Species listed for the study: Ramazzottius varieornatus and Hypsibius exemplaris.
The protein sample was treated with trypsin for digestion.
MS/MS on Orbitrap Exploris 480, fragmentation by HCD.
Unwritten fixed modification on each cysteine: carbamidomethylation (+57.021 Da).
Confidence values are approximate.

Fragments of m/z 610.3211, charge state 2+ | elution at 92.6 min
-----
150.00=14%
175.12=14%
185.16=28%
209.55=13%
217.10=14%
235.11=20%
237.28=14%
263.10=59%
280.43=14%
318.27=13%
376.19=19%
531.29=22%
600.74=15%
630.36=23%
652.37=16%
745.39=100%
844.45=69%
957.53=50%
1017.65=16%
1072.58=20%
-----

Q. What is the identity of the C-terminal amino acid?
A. R (arginine).

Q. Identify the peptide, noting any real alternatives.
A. FDLVDVNIER (99%)

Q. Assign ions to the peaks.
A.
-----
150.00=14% unknown
175.12=14% y1
185.16=28% unknown
209.55=13% unknown
217.10=14% unknown
235.11=20% a2
237.28=14% unknown
263.10=59% b2
280.43=14% unknown
318.27=13% unknown
376.19=19% b3
531.29=22% y4
600.74=15% unknown
630.36=23% y5
652.37=16% unknown
745.39=100% y6
844.45=69% y7
957.53=50% y8
1017.65=16% unknown
1072.58=20% y9
-----

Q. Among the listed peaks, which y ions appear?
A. y1, y4, y5, y6, y7, y8 and y9.

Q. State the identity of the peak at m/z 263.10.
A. For m/z 263.10, the assignment is b2: the first 2 residues (FD), charge 1+.

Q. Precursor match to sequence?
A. A theoretical m/z of 610.3195 puts the error at +2.6 ppm.

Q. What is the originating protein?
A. Isoleucine--tRNA ligase, cytoplasmic (BV898_01917, A0A1W0XAN3, Hypsibius exemplaris), residues 812 to 821 (not unique: other genes encoding it, 2).